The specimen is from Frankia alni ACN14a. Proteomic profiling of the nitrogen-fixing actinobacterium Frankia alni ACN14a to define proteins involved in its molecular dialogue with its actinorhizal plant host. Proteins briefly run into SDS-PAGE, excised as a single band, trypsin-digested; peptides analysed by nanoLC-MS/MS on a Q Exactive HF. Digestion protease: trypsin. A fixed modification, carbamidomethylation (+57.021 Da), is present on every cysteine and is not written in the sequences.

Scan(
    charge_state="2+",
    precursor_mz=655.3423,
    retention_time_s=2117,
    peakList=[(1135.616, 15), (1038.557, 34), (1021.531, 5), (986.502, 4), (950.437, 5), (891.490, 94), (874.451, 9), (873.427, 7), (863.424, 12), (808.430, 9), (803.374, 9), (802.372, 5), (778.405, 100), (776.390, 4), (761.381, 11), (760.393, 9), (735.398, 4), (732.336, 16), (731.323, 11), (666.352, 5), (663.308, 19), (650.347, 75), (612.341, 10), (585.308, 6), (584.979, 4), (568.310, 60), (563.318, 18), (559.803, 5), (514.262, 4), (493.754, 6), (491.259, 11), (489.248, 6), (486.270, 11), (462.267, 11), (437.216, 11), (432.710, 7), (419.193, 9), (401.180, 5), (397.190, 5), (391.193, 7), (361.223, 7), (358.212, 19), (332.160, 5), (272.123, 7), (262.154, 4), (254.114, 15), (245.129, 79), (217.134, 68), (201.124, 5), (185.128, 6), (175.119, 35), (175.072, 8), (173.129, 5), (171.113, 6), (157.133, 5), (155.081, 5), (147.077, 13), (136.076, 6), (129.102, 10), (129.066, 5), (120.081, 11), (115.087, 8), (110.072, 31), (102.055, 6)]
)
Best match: SSPFLQSTTSVR (firm)
Bond coverage: 9 of 11; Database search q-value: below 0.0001; Source protein: carbonic anhydrase (FRAAL1222, Q0RRD7); Measured neutral mass: 1308.670 Da; Stretches of unproven order: S10-V11
Identified fragments:
120.08	immonium F
147.08	a2
175.07	b2
175.12	y1
217.13	internal PF-CO
245.13	internal PF
254.11	b3-H2O
272.12	b3
332.16	internal SPF
358.21	internal PFL
361.22	y3
401.18	b4-H2O
419.19	b4
462.27	y4
486.27	internal PFLQ
514.26	b5-H2O
563.32	y5
568.31	y10++
650.35	y6
760.39	y7-H2O
761.38	y7-NH3
778.41	y7
891.49	y8
1021.53	y9-NH3
1038.56	y9
1135.62	y10